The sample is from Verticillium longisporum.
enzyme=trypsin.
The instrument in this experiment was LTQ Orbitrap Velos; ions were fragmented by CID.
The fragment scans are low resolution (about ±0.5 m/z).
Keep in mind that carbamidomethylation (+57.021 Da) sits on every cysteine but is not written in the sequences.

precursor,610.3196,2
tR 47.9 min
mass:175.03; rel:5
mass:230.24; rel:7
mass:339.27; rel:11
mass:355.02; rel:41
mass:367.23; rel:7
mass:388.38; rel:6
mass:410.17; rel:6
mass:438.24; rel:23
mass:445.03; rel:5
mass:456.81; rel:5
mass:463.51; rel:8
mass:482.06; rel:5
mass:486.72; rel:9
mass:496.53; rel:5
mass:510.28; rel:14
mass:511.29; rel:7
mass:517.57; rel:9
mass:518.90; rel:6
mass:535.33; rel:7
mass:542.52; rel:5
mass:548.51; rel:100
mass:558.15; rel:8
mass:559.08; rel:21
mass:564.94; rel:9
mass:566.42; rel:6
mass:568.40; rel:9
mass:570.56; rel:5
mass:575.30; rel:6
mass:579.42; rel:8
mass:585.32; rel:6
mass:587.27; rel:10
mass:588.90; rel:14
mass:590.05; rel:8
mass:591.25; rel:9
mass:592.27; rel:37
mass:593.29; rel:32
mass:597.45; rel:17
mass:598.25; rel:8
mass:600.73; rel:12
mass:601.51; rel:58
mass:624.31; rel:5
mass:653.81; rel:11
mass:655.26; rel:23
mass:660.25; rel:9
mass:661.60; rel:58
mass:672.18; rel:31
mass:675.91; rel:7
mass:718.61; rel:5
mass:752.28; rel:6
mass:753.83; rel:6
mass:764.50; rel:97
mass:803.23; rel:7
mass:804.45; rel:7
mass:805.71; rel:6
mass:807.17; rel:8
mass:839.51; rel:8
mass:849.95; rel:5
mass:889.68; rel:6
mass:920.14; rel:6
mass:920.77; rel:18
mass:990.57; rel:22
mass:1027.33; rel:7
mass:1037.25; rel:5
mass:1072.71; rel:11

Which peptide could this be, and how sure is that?
#1 NDTDLLPYLR, secure

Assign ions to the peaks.
y1 175.03; b2 230.24; y4 548.51; b5 559.08; precursor-H2O^2 601.51; b6-NH3 655.26; y5 661.60; b6 672.18; b7-NH3 752.28; y7 889.68; y8 990.57

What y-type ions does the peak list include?
y1, y4, y5, y7 and y8.